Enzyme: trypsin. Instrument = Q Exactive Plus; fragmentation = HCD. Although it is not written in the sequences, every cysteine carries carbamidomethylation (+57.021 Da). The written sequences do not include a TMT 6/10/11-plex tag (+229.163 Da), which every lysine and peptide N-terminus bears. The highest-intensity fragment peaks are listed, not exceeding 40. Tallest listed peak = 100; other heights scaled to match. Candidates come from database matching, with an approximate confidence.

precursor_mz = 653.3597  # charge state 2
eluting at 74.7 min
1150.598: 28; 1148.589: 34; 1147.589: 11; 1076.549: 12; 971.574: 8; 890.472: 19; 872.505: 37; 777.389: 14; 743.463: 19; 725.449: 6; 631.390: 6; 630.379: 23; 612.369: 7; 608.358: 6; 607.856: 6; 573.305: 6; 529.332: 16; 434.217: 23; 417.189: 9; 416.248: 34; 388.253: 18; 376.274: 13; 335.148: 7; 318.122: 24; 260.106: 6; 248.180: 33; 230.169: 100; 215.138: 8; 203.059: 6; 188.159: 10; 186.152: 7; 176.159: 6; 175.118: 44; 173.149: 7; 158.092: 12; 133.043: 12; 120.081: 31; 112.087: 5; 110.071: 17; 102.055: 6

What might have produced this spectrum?
WLTLEVCR [confident, 99%]

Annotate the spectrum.
ion	m/z
y1	175.118
y2	335.148
y3	434.217
y6	777.389
y7	890.472
b1	416.248
b2	529.332
b3	630.379
b4	743.463
b5	872.505
b6	971.574
y1-NH3	158.092
y2-NH3	318.122
y3-NH3	417.189
b3-H2O	612.369
b4-H2O	725.449
a1	388.253
LT internal	215.138
VC internal	260.106
imm(E)	102.055
imm(R-NH3)	112.087
imm(C(cam))	133.043
intact tag	230.169

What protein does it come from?
Muscleblind-like protein 1 (Mbnl1, Q9JKP5), residues 13 to 20 (other genes whose proteins hold it: 2).

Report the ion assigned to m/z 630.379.
The ion b3 gives the peak at m/z 630.379; it corresponds to the first 3 residues (WLT), charge 1+.